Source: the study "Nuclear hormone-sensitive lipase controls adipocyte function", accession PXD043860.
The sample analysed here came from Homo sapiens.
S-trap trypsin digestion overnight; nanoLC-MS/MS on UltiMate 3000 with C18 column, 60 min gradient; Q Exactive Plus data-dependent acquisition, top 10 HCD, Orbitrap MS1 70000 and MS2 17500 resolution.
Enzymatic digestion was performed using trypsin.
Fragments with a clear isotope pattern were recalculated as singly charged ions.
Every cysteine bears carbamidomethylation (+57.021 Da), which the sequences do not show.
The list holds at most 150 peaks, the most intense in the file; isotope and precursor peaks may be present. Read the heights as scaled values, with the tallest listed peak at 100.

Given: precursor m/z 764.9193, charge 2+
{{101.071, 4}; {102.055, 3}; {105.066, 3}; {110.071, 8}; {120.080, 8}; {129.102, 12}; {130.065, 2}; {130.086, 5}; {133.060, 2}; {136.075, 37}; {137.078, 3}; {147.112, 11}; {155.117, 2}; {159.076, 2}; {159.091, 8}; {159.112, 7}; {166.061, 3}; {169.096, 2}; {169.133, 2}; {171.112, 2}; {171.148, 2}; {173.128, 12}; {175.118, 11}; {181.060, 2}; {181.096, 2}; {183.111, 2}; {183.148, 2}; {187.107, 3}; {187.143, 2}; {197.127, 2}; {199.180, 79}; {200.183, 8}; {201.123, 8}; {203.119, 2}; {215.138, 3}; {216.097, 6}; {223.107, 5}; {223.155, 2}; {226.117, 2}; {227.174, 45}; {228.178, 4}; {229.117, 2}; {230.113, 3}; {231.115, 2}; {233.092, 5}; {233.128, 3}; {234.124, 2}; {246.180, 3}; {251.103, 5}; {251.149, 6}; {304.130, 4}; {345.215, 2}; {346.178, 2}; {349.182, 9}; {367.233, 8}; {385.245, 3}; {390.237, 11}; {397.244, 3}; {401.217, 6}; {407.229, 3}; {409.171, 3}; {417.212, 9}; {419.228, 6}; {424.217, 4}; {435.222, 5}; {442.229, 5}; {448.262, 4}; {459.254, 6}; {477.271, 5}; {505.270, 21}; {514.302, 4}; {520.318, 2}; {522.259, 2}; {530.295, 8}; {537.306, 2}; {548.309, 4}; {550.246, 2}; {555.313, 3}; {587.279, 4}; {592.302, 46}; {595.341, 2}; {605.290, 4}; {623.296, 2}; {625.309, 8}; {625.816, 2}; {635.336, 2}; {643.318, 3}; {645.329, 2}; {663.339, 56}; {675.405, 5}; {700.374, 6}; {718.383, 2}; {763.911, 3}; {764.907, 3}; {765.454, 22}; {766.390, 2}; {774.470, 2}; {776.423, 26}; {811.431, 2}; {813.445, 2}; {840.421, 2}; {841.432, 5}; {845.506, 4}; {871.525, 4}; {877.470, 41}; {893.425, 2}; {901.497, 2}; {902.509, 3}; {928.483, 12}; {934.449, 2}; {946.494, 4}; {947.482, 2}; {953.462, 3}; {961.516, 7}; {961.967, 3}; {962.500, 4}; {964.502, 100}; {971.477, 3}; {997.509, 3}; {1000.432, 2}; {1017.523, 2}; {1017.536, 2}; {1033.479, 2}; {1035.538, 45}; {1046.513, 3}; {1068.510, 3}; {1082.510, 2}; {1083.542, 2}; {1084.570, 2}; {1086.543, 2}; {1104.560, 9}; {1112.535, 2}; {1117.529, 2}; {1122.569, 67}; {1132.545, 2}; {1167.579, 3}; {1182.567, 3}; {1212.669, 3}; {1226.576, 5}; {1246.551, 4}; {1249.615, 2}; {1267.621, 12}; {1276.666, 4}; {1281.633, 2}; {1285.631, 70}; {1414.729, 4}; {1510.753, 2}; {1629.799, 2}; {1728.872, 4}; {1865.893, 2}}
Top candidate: ILASFREM[+15.9949]VYRK - firm, 98%
Modifications: oxidation on M8; Theoretical neutral mass: 1527.8232 Da; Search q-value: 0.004; From protein: NF-kappa-B-activating protein (NKAP, Q8N5F7); Residues: 397-408; Species: Homo sapiens; Precursor neutral mass: 1527.824 Da; Order not shown by the fragments: A3-S4, E7-M8, V9-R11
Matched peaks:
102.055  Imm-E
120.080  Imm-F
129.102  y1-H2O
130.086  y1-NH3
136.075  Imm-Y
137.078  Imm-Y 13C
147.112  y1
199.180  a2
200.183  a2 13C
227.174  b2
228.178  b2 13C
367.233  b4-H2O
385.245  b4
419.228  int. LASF
514.302  b5-H2O
548.309  y4-NH3
605.290  b10-NH3^2+
643.318  y10-NH3^2+
841.432  y6
946.494  b8-H2O
947.482  b8-NH3
964.502  b8
997.509  y7
1046.513  b9-NH3
1285.631  y10-NH3